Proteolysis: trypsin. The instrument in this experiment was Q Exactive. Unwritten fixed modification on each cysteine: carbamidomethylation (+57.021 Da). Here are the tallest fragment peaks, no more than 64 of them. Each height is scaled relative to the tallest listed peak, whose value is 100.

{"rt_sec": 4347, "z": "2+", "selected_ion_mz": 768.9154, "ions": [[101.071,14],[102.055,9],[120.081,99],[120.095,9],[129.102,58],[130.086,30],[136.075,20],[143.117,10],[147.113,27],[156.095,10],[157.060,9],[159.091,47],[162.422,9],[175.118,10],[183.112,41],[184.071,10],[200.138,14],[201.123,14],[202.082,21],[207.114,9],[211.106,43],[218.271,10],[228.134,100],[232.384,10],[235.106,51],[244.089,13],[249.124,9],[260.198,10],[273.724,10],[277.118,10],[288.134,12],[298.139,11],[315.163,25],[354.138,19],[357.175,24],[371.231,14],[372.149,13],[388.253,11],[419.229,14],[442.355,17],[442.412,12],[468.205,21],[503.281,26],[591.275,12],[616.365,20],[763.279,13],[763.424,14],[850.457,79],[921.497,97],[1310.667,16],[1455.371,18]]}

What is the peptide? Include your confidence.
LNSSTIASFIDQIK (confidence 0.99)

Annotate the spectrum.
101.071 (Q immonium); 120.081 (F immonium); 129.102 (y_1-H2O); 130.086 (y_1-NH3); 147.113 (y_1); 184.071 (int(NS-H2O)); 200.138 (a_2); 202.082 (int(NS)); 211.106 (b_2-NH3); 228.134 (b_2); 235.106 (int(SF)); 244.089 (int(DQ)); 260.198 (y_2); 298.139 (b_3-NH3); 315.163 (b_3); 357.175 (int(IDQ)); 371.231 (y_3-NH3); 388.253 (y_3); 419.229 (int(IASF)); 503.281 (y_4); 616.365 (y_5); 763.424 (y_6); 850.457 (y_7); 921.497 (y_8)

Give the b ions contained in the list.
b2 and b3.